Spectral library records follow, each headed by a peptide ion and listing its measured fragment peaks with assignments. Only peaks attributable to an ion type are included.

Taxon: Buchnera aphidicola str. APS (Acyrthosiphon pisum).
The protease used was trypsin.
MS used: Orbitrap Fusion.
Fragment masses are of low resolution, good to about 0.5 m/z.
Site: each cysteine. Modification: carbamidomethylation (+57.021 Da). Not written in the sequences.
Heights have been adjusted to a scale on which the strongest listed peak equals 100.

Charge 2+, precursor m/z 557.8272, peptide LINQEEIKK
129.1,33% y1-H2O
147.1,22% y1
199.2,90% a2
227.2,21% b2
257.2,11% y2-H2O
275.2,14% y2
388.2,9% y3 or y6++
444.8,18% y7++
500.3,9% y4-NH3
501.3,25% y8++
517.4,11% y4
628.4,7% y5-H2O
646.5,11% y5
774.6,10% y6
871.5,20% y7-NH3
888.5,100% y7
889.6,21% y7 iso1
1001.6,9% y8
Certainty: near certain